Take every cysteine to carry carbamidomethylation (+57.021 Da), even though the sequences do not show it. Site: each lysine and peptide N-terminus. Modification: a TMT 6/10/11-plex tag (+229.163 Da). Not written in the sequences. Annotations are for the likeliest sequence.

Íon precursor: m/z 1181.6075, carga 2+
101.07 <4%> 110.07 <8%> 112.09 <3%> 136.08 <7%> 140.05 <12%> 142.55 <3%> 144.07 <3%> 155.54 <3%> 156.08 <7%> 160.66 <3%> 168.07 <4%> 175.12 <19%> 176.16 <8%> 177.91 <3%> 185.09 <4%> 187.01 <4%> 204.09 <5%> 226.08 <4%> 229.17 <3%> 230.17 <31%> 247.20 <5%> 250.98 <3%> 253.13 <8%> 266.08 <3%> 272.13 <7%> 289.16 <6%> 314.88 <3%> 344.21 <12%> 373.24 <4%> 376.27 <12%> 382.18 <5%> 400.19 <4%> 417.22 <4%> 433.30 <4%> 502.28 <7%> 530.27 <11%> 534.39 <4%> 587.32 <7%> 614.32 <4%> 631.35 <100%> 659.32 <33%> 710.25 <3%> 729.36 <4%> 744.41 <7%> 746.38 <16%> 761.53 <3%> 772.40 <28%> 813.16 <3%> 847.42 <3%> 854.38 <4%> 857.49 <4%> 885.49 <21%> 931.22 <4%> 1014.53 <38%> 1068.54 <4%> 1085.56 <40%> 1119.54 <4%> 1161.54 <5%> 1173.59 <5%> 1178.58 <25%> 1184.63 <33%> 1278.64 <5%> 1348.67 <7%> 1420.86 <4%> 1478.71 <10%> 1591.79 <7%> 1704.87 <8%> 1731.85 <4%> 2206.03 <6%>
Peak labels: y1 = 175.12, y2 = 289.16, y3 = 417.22, y5 = 631.35, y6 = 746.38, y7 = 847.42, y10 = 1178.58, y12 = 1348.67, b1 = 344.21, b3 = 530.27, b4 = 659.32, b5 = 772.40, b6 = 885.49, b7 = 1014.53, b8 = 1085.56, b9 = 1184.63, b14 = 1731.85, y2-NH3 = 272.13, y3-NH3 = 400.19, y5-NH3 = 614.32, y10-NH3 = 1161.54, b8-NH3 = 1068.54, a3 = 502.28, a5 = 744.41, a6 = 857.49, immonium Q = 101.07, immonium R-NH3 = 112.09, immonium Y = 136.08, tag ion = 230.17
Best hit: NGEELLEAVPYATDTIQNR 99%
Calculated monoisotopic mass: 2361.2015 Da | Error: -0.4 ppm | Cleavages seen: 14 of 18 | Species: Nematostella vectensis | Neutral mass: 2361.200 Da | Order not shown by the fragments: G2-E3, P10-A12, T15-I16

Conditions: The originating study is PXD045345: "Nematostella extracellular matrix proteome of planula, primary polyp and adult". Taxon: Nematostella vectensis. Sample conditions: material: decellularized mesoglea (extracellular matrix). Protein cleavage by trypsin. Instrument used: Q Exactive.